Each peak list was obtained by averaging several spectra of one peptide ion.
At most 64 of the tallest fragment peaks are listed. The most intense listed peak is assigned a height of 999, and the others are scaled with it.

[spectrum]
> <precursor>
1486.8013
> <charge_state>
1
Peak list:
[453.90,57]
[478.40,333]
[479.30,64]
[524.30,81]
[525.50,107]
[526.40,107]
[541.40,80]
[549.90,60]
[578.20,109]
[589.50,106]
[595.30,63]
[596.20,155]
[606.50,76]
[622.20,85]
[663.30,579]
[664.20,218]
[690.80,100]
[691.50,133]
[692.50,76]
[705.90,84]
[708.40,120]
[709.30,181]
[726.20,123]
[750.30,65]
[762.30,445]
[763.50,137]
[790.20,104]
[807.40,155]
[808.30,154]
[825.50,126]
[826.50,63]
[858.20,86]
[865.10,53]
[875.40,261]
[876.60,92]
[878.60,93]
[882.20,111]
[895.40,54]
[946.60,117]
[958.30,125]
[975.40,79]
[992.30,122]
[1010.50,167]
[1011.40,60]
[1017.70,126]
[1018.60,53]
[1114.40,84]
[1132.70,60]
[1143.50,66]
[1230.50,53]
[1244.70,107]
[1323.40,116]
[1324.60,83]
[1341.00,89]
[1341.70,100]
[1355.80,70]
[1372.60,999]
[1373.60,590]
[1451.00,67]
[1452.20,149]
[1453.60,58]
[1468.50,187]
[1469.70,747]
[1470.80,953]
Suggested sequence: NGALNAAIVGQPAYK (very strong)
Modifications: none
Calculated monoisotopic mass: 1485.7940 Da
Explained intensity: 45%
Bonds covered: 8 of 14
Source protein: Bifunctional aldehyde-alcohol dehydrogenase AdhE (adhE, P0A9Q7)
Annotation: 478.40 is y4 | 663.30 is y6 | 762.30 is y7 | 875.40 is y8 | 946.60 is y9 | 1017.70 is y10 | 1244.70 is y12 | 1372.60 is y14 | 1469.70 is parent-NH3 | 479.30 is y4 13C | 664.20 is y6 13C | 876.60 is y8 13C | 1018.60 is y10 13C | 1373.60 is y14 13C

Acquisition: The sample material stems from Escherichia coli. Method used for fragmentation: CID. Expect fragment mass errors of up to 0.5 m/z.